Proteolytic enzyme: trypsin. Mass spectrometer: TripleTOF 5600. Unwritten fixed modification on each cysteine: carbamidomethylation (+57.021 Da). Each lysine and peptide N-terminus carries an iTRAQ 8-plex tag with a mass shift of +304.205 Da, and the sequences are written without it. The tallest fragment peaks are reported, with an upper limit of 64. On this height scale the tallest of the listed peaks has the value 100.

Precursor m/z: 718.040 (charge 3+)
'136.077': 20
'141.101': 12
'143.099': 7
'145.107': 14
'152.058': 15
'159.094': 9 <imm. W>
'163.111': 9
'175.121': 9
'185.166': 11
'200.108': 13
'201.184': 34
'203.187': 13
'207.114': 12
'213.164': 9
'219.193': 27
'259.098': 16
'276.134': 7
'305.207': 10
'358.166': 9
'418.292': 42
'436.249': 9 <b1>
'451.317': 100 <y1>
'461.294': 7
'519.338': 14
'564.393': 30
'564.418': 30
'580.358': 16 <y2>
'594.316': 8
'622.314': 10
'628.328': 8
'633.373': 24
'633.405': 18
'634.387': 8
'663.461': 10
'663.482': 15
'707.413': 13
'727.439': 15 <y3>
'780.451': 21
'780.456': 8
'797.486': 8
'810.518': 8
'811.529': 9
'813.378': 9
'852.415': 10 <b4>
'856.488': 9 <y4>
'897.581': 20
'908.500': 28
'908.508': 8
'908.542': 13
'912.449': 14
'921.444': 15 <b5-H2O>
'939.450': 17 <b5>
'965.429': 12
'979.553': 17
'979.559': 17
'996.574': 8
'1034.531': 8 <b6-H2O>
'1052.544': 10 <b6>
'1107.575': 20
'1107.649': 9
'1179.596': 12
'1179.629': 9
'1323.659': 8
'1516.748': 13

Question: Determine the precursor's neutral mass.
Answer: First m/z − 1.00728, then × 3: 2151.098 Da.

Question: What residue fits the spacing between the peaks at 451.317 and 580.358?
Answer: Gap of 129.041 observed, consistent with residue mass 129.043 for glutamate (E).

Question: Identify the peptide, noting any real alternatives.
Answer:
1) MWTESIMLEFEK | 99%

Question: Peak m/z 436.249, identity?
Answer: The m/z 436.249 peak is b1, meaning the first residue (M), charge 1+.

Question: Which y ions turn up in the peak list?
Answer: y1, y2, y3 and y4.

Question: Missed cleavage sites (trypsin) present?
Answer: Zero.